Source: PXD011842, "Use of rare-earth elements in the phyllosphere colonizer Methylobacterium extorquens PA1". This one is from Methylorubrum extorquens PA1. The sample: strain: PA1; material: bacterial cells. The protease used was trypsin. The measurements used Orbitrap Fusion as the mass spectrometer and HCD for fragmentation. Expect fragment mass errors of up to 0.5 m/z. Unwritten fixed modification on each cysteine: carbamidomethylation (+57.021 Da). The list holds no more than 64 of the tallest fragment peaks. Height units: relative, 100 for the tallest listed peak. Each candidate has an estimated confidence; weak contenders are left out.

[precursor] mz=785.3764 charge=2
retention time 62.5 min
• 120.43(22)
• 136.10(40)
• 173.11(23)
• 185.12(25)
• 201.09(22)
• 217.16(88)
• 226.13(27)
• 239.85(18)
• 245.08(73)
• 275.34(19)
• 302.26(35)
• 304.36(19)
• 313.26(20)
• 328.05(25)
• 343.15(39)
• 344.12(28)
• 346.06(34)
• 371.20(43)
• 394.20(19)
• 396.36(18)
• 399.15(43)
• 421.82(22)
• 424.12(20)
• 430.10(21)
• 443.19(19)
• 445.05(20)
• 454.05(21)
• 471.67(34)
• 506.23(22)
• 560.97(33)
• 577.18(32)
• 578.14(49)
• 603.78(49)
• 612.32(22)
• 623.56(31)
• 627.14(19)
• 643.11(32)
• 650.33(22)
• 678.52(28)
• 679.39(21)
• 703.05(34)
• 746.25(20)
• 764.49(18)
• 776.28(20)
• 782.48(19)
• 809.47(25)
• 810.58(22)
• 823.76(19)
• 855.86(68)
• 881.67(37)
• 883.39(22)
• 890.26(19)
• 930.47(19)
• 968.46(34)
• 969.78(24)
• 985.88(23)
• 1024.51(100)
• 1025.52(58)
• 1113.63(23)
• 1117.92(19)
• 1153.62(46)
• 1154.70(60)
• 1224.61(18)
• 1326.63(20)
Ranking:
  MLTAEGSAMTASMLR [secure]
Modifications: none; Formula: C63H112N18O22S3; Precursor error: +1.4 ppm; Matched intensity: 31%; Cleavages seen: 8 of 14; Measured neutral mass: 1568.738 Da
Fragment annotation:
506.23,y4
577.18,y5
678.52,y6
809.47,y7
1024.51,y10
1153.62,y11
1224.61,y12
245.08,b2
346.06,b3
328.05,b3-H2O
399.15,b4-H2O
217.16,a2
776.28,precursor-H2O^2
1025.52,y10+i